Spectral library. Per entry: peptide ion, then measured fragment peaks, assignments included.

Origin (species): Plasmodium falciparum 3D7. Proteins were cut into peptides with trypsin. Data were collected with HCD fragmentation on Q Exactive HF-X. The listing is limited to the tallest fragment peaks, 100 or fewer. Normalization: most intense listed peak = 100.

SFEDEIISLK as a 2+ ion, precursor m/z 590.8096
(1017.589,11%)
(960.562,6%)
(946.510,22%) [y8]
(928.495,5%) [y8-18]
(833.497,3%)
(832.443,4%)
(817.472,12%) [y7]
(813.503,15%)
(796.471,5%)
(729.293,3%)
(702.444,5%) [y6]
(688.126,3%)
(685.441,23%)
(645.371,4%)
(596.278,8%)
(573.401,4%) [y5]
(571.394,8%)
(500.358,11%)
(495.218,3%)
(487.210,3%) [EDEI internal]
(460.314,7%) [y4]
(408.685,2%)
(408.526,2%)
(387.273,7%)
(376.194,5%)
(374.119,4%) [EDE internal]
(347.231,12%) [y3]
(338.172,4%)
(330.167,5%)
(274.187,8%)
(235.108,17%) [b2]
(221.093,10%)
(207.113,100%) [a2]
(205.107,8%)
(201.125,13%) [IS internal]
(185.166,25%)
(173.129,21%) [IS-28 internal]
(136.076,59%)
(131.071,32%)
(129.103,46%) [y1-18]
(120.081,81%) [imm F]
(87.056,7%)
(87.045,4%)
(86.097,81%) [imm L/I]
(84.081,13%) [imm K-17]
(84.045,10%) [imm E-18]
P(correct): 0.99

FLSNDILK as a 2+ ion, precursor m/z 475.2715
(886.239,1%)
(833.705,1%)
(819.468,1%)
(802.468,6%) [y7]
(724.391,5%)
(723.411,5%)
(689.384,28%) [y6]
(624.342,3%)
(611.304,3%)
(608.318,1%)
(589.332,1%)
(543.284,2%)
(525.267,1%)
(515.286,2%)
(477.271,3%)
(458.268,4%)
(430.195,8%) [LSND internal]
(402.199,3%)
(392.183,2%)
(373.282,3%) [y3]
(317.110,14%) [SND internal]
(312.167,4%)
(310.186,3%)
(300.340,3%)
(261.161,6%) [b2]
(260.197,9%) [y2]
(233.165,43%) [a2]
(214.715,8%)
(201.124,6%) [LS internal]
(199.181,18%)
(161.118,12%)
(147.113,12%) [y1]
(131.071,14%)
(129.103,20%) [y1-18]
(120.081,100%) [imm F]
(89.060,12%)
(86.097,85%) [imm L/I]
(84.082,14%) [imm K-17]
(75.045,7%)
(72.082,16%)
(70.066,10%)
P(correct): 0.95

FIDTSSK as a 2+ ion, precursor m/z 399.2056
(697.382,12%)
(650.344,5%) [y6]
(584.297,32%)
(583.291,20%)
(582.292,5%)
(537.251,22%) [y5]
(426.229,11%)
(424.218,8%)
(422.226,7%) [y4]
(407.514,6%)
(382.247,19%)
(329.474,4%)
(324.203,6%)
(321.180,6%) [y3]
(308.207,29%)
(261.157,21%) [b2]
(233.165,30%) [a2]
(222.134,18%)
(214.977,32%)
(213.161,19%)
(185.165,70%)
(136.076,25%)
(129.103,41%) [y1-18]
(120.081,64%) [imm F]
(104.071,28%)
(86.097,99%) [imm L/I]
(84.082,24%) [imm K-17]
(72.082,100%)
(57.034,13%)
P(correct): 0.98

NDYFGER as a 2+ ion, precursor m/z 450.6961
(796.319,3%)
(786.347,3%) [y6]
(782.744,2%)
(729.417,2%)
(672.321,4%)
(671.308,10%)
(621.867,3%)
(621.375,3%)
(564.829,5%)
(557.320,3%)
(508.252,20%) [y4]
(500.785,2%)
(487.693,2%)
(401.200,3%)
(393.141,4%) [b3]
(364.023,5%)
(363.024,4%)
(362.028,5%)
(361.185,15%) [y3]
(331.092,2%)
(248.159,6%)
(230.078,11%) [b2]
(229.119,9%)
(216.098,9%)
(202.082,7%) [a2]
(201.124,26%)
(175.119,13%) [y1]
(147.114,15%)
(136.076,18%) [imm Y]
(130.086,12%)
(129.103,45%)
(120.081,12%) [imm F]
(88.040,11%) [imm D]
(86.097,100%)
(84.082,27%)
(84.045,10%) [imm E-18]
(72.082,32%)
(70.066,6%)
P(correct): 0.99